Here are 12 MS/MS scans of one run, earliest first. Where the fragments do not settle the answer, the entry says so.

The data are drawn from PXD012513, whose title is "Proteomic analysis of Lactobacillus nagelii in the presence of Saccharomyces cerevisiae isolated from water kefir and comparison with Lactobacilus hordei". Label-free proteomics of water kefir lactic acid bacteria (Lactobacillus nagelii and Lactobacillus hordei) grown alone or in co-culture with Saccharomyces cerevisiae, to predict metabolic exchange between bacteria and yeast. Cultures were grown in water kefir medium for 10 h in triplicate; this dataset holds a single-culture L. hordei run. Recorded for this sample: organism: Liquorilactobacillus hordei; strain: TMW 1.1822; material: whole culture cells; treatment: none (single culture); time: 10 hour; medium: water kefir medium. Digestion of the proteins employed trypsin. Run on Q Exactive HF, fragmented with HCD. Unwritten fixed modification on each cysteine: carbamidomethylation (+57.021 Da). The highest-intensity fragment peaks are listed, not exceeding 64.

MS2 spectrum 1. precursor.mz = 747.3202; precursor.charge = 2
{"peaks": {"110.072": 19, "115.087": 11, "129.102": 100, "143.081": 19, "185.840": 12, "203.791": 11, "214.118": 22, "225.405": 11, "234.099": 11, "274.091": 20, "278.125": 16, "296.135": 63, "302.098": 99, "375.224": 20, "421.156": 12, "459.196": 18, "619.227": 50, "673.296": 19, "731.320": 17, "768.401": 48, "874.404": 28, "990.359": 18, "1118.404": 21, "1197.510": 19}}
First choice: GTHYCPNCQKVE picked at isotope +1 (high)
Backbone bonds with an ion: 6 of 11
Protein: Formamidopyrimidine-DNA glycosylase (mutM, A0A3S6QQ75)
Observed mass: 1492.626 Da (M+1 peak)
Peak identities: 296.135 [b3], 619.227 [b5], 874.404 [y7], 1118.404 [b9], 375.224 [y3], 110.072 [Imm-H], 673.296 [b11++], 1197.510 [y9], 990.359 [b8], 459.196 [b4], 278.125 [b3-H2O], 421.156 [YCP internal]

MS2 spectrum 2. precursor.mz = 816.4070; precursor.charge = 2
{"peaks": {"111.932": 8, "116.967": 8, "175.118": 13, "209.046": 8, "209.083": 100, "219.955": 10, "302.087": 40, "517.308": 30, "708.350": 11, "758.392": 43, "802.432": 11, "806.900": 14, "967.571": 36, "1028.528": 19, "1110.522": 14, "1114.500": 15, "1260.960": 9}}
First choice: DTTERPEGVEAGTLR picked at isotope +1 (fairly high)
Backbone bonds with an ion: 5 of 14
Protein: UDP-N-acetylglucosamine 2-epimerase (non-hydrolyzing) (BSQ49_02200, A0A3Q8CLA5)
Observed mass: 1630.799 Da (M+1 peak)
Peak identities: 758.392 [y14++], 517.308 [y5], 1028.528 [y10], 1114.500 [b10], 806.900 [precursor-H2O++], 175.118 [y1], 802.432 [y8]

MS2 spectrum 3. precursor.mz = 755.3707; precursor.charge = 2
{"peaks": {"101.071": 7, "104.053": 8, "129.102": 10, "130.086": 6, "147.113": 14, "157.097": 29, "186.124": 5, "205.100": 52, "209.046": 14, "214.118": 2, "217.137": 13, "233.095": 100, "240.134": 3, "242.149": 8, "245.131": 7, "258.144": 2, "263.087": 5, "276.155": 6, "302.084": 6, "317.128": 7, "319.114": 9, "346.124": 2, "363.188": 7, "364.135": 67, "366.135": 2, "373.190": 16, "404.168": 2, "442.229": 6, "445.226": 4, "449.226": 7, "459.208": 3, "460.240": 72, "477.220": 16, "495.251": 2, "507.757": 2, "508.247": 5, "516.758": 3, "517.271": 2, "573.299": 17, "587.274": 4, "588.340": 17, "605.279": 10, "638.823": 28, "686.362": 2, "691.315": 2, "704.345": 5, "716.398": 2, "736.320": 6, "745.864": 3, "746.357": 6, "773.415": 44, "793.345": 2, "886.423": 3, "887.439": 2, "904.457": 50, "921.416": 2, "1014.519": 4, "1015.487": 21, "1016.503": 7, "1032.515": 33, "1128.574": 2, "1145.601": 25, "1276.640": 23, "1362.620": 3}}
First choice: TMMLQMGQKPSEK picked at isotope +1 (high)
Backbone bonds with an ion: 12 of 12
Protein: UPF0154 protein BSQ49_06775 (BSQ49_06775, A0A3S6QPF3)
Observed mass: 1508.727 Da (M+1 peak)
Peak identities: 233.095 [b2], 460.240 [y4], 364.135 [b3], 205.100 [a2], 904.457 [y8], 773.415 [y7], 1032.515 [y9], 638.823 [y11++], 1145.601 [y10], 1276.640 [y11], 1015.487 [y9-NH3], 588.340 [y5], 573.299 [y10++], 477.220 [b4], 373.190 [MLQ internal], 147.113 [y1], 217.137 [ML-CO internal], 129.102 [y1-H2O], 605.279 [b5], 242.149 [LQ internal], 104.053 [Imm-M], 363.188 [y3], 245.131 [ML internal], 101.071 [Imm-Q], 317.128 [QMG internal], 449.226 [a4], 736.320 [b6], 442.229 [y4-H2O], 746.357 [precursor-NH3++], 276.155 [y2], 130.086 [y1-NH3], 508.247 [y9-NH3++], 704.345 [y12++], 263.087 [MM internal], 587.274 [b5-H2O], 445.226 [MGQK internal], 1362.620 [b12], 745.864 [precursor-H2O++], 516.758 [y9++], 459.208 [b4-H2O], 346.124 [b3-H2O], 716.398 [y6], 258.144 [y2-H2O], 507.757 [y9-H2O++], 1128.574 [y10-NH3], 793.345 [b7]

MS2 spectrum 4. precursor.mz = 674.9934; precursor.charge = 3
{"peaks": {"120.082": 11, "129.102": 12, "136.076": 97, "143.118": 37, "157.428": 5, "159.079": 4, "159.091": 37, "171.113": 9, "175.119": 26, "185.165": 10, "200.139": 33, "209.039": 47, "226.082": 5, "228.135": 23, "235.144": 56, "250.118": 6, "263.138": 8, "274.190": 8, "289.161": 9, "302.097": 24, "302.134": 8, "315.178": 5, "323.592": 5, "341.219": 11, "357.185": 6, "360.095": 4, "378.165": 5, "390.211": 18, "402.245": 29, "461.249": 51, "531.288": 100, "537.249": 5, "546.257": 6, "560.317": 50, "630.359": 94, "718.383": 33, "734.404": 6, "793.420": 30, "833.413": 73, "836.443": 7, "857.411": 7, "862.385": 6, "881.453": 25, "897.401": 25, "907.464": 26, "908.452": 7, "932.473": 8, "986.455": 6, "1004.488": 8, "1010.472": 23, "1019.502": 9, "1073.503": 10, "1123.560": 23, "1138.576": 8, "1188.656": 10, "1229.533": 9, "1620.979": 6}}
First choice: not identified
Observed mass: 2021.958 Da

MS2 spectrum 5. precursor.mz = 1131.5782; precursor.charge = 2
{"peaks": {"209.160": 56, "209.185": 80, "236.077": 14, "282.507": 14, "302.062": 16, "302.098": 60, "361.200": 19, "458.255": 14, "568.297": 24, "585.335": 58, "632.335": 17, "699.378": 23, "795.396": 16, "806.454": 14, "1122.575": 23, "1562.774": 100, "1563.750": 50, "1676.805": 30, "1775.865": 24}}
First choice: SKGNVVNPDDIVVEYGADTLR picked at isotope +1 (fairly high)
Backbone bonds with an ion: 6 of 20
Protein: Leucine--tRNA ligase (leuS, A0A3Q8C9T9)
Observed mass: 2261.142 Da (M+1 peak)
Peak identities: 1562.774 [y14], 585.335 [b6], 1676.805 [y15], 1775.865 [y16], 1122.575 [y10], 699.378 [b7], 632.335 [y6], 795.396 [y7]

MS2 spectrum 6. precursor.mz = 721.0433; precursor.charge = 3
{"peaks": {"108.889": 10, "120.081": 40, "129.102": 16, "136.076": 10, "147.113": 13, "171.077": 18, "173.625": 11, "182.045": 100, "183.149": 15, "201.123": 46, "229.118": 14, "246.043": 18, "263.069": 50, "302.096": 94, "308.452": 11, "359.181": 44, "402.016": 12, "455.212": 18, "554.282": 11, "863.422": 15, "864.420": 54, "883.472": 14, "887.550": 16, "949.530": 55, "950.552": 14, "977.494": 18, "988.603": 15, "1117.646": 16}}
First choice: DM(ox)PLEDVQVETPITVTTKK picked at isotope +1 (fairly high)
Backbone bonds with an ion: 5 of 18
Protein: Uracil phosphoribosyltransferase (upp, A0A3S6QUP3)
Observed mass: 2160.108 Da (M+1 peak)
Peak identities: 949.530 [y17++], 263.069 [b2], 455.212 [PLED internal], 129.102 [y1-H2O], 1117.646 [y10], 887.550 [y8], 988.603 [y9], 147.113 [y1], 554.282 [PLEDV internal]

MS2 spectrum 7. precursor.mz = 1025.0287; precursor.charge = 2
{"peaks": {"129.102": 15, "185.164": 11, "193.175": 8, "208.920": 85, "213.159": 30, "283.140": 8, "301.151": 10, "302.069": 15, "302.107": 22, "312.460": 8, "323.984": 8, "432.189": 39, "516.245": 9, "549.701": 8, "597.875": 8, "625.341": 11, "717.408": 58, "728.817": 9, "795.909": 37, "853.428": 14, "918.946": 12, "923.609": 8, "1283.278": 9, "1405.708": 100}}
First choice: IVMN(deam)GKPAEEYVPFANLR (fairly high)
Backbone bonds with an ion: 6 of 17
Protein: Small ribosomal subunit protein uS9 (rpsI, A0A3Q8CX02)
Observed mass: 2048.043 Da
Peak identities: 1405.708 [y12], 717.408 [y6], 432.189 [MN(deam)GK internal], 795.909 [y14++], 213.159 [b2], 853.428 [y15++], 918.946 [y16++], 185.164 [a2], 301.151 [N(deam)GK internal], 516.245 [b5]

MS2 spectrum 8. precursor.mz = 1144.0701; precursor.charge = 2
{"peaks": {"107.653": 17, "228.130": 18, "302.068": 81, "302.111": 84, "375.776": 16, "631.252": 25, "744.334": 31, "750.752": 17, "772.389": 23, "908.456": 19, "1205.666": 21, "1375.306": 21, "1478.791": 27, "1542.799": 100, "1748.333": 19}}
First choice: EVDTEGIPVTTHVTDAISVM(ox)R picked at isotope +1 (low)
Observed mass: 2286.126 Da (M+1 peak)
Peak identities: 1542.799 [y14], 744.334 [b7], 1478.791 [y14-CH4SO], 631.252 [b6], 908.456 [y8]

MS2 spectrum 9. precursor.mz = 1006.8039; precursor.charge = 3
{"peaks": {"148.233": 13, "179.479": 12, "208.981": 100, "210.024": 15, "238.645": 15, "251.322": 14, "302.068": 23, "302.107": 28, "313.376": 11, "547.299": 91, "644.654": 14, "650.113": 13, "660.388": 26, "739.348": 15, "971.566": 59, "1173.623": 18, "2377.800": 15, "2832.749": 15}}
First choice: NTCHIIMDENNN(deam)STSLSDPTILPQFR (very low); NTCHIIMDEN(deam)NNSTSLSDPTILPQFR (very low); NTCHIIMDENN(deam)NSTSLSDPTILPQFR (very low); NTCHIIMDENNNSTSLSDPTILPQFR picked at isotope +1 (very low)
Observed mass: 3017.390 Da
Peak identities (top candidate): 547.299 [y4], 971.566 [y8], 660.388 [y5], 1173.623 [y10], 739.348 [b6]

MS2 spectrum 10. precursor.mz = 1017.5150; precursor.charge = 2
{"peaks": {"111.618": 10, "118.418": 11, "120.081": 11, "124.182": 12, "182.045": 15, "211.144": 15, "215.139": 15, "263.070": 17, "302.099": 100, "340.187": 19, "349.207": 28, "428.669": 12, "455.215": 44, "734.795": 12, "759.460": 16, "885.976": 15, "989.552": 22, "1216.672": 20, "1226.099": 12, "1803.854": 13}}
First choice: DM(ox)PLEDVQVETPITVTTK picked at isotope +2 (fairly high)
Backbone bonds with an ion: 5 of 17
Protein: Uracil phosphoribosyltransferase (upp, A0A3S6QUP3)
Observed mass: 2033.015 Da (M+2 peak)
Peak identities: 455.215 [PLED internal], 349.207 [y3], 989.552 [y9], 1216.672 [y11], 340.187 [PLE internal], 263.070 [b2], 759.460 [y7]

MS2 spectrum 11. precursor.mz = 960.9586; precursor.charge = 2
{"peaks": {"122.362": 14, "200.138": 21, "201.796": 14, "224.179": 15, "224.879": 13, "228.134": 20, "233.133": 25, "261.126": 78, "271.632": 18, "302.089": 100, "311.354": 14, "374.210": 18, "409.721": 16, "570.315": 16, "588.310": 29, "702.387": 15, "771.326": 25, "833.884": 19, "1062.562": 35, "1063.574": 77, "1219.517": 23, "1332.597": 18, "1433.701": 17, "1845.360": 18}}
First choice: M(ox)LLDVIDAYVHNDEEK picked at isotope +1 (fairly high)
Backbone bonds with an ion: 5 of 15
Protein: Phosphate-specific transport system accessory protein PhoU (BSQ49_08555, A0A3Q8CMB7)
Observed mass: 1919.903 Da (M+1 peak)
Peak identities: 261.126 [b2], 588.310 [b5], 771.326 [y6], 233.133 [a2], 1219.517 [y10], 374.210 [b3], 1332.597 [y11]

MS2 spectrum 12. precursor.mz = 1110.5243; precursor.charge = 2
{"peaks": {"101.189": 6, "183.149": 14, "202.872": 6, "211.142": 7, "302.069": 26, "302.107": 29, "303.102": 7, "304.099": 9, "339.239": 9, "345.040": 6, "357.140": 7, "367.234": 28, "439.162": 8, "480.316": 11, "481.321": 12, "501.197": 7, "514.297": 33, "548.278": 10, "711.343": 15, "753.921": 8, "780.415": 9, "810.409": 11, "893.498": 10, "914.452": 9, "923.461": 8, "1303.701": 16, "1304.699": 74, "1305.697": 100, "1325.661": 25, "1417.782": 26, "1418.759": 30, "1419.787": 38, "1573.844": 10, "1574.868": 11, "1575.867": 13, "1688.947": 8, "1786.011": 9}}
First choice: MGDYITNVSEWIVYTNTGR picked at isotope +1 (fairly high)
Backbone bonds with an ion: 5 of 18
Protein: Phosphate-specific transport system accessory protein PhoU (BSQ49_08555, A0A3Q8CMB7)
Observed mass: 2219.034 Da (M+1 peak)
Peak identities: 1325.661 [y11], 711.343 [y6], 810.409 [y7], 548.278 [y5], 304.099 [b3]